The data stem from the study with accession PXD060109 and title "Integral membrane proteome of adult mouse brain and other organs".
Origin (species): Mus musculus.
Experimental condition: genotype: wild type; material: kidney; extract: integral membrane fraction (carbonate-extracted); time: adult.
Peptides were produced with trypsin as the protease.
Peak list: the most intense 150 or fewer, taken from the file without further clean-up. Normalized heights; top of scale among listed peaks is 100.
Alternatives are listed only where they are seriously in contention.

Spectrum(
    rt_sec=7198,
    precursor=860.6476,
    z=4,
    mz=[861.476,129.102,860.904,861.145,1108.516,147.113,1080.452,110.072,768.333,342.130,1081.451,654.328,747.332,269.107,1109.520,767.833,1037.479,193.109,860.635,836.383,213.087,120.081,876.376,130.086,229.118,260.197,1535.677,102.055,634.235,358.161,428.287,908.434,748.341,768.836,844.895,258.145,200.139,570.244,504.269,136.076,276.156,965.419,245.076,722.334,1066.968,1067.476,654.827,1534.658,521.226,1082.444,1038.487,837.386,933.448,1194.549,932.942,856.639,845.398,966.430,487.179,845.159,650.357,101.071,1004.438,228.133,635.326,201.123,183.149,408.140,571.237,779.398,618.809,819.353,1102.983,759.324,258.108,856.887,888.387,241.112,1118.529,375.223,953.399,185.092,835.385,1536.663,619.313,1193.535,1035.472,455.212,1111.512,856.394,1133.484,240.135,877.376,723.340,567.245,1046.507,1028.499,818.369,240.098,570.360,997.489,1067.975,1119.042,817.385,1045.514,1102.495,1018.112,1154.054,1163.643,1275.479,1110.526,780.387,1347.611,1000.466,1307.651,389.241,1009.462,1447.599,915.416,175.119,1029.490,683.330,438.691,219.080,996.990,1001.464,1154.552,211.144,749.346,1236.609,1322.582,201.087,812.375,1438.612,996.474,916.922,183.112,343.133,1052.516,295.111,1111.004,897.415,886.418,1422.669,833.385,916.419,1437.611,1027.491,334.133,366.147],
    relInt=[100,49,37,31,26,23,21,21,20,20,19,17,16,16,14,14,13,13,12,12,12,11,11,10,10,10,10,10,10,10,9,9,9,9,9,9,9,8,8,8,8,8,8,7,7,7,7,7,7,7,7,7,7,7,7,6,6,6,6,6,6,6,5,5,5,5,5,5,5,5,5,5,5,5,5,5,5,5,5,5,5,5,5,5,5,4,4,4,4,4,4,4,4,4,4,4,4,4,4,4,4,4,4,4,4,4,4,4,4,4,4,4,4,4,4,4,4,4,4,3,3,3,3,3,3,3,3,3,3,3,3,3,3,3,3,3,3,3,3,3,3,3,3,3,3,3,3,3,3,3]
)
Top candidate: HMM(ox)AFIEQEANEKAEEIDAKAEEEFNIEK
ID confidence: very likely, 95%
Runners-up: nothing close
Modified residues: oxidation on M3
Calculated monoisotopic mass: 3438.5596 Da
Intensity explained: 40%
Bonds covered: 22 of 28
Observed mass: 3438.561 Da
Order taken from the database: H1-M2, M3-A4, F5-I6, N11-E12, E16-I17, F25-N26
Peak identities: Imm-Q 101.071, Imm-E 102.055, Imm-H 110.072, Imm-F 120.081, y1-18 129.102, y1-17 130.086, y1 147.113, a2 241.112, y2-18 258.145, b2 269.107, y2 276.156, internal M(ox)AF 366.147, y3 389.241, b7^2 438.691, b4 487.179, b9^2 567.245, y10^2 618.809, y10^2 M+1 619.313, y5 650.357, y11^2 654.328, y11^2 M+1 654.827, b6-64 683.330, b6 747.332, b6 M+1 748.341, b6 M+2 749.346, y6 779.398, b7-64 812.375, precursor-17^4 856.394, precursor-17^4 M+1 856.639, precursor-17^4 M+2 856.887, b7 876.376, b7 M+1 877.376, b15^2 888.387, y15^2 897.415, y7 908.434, y16^2 932.942, y16^2 M+1 933.448, y17^2 996.990, y17^2 M+1 997.489, b8 1004.438, b17^2 1009.462, y8 1037.479, y8 M+1 1038.487, y18-18^2 1052.516, b18^2 1066.968, b18^2 M+1 1067.476, b18^2 M+2 1067.975, b19^2 1102.495, y9 1108.516, y9 M+1 1109.520, y9 M+2 1110.526, y19^2 1118.529, b9 1133.484, y20^2 1154.054, y20^2 M+1 1154.552, b21-17^2 1193.535, y10 1236.609, y11 1307.651, b23-17^2 1322.582, y12 1422.669, b12 1447.599
Likely co-fragmented peptide: LDEYLNSPLPDEIDENSMEDIK/3 at m/z 860.39, with b2 229.118, y2 260.197, b3 358.161, y3 375.223, y4 504.269, b4 521.226, b7 835.385, y7 836.383, y8 965.419, b9 1045.514, y9 1080.452, y12 1437.611, y13 1534.658